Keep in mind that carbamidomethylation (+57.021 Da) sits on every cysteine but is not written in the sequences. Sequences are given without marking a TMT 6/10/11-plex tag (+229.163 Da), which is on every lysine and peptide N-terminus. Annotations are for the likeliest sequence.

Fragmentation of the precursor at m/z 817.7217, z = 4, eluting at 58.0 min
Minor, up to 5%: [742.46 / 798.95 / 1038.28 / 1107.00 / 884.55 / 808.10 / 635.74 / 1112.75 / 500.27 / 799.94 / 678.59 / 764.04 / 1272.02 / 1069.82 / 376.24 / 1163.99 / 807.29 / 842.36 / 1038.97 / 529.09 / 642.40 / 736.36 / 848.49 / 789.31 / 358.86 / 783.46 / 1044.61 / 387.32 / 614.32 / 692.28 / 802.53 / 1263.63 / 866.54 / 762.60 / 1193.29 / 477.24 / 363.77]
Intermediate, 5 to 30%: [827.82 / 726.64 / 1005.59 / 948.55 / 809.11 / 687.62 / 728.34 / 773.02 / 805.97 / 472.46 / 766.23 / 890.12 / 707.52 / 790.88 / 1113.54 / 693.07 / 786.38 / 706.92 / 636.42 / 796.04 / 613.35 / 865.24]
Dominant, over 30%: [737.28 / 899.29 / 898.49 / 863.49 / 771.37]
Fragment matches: [(376.24, "y1"), (771.37, "y12^2"), (827.82, "y13^2"), (863.49, "y14^2"), (898.49, "y15^2"), (948.55, "y16^2"), (1005.59, "y17^2"), (1112.75, "y19^2"), (500.27, "b3"), (613.35, "b4"), (726.64, "b5"), (783.46, "b6"), (884.55, "b7"), (1044.61, "b8"), (687.62, "b11^2"), (737.28, "b12^2"), (866.54, "b7-18")]
Leading candidate: AAQLIGTCSQNVAAIQEQVLGLGALRK
Est. probability: 99%
Mass error: +1.2 ppm
Intensity explained: 56%
Bonds covered: 13 of 26
From protein: Hsp70-binding protein 1 (HSPBP1, Q9NZL4)
Location: 165-191
Precursor neutral mass: 3266.858 Da
Stretches of unproven order: A1-Q3, S9-Q10, Q16-R26

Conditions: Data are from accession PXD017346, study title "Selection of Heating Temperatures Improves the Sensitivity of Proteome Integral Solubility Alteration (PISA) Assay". Material from Homo sapiens was analysed. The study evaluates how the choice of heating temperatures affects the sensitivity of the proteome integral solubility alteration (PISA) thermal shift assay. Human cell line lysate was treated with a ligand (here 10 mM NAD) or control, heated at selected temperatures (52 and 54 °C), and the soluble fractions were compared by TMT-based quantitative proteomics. Conditions of this sample: material: cell line lysate. The peptides come from proteins digested with trypsin. The fragmentation method was CID, and the measurements were made on Orbitrap Fusion. Fragment masses are of low resolution, good to about 0.5 m/z.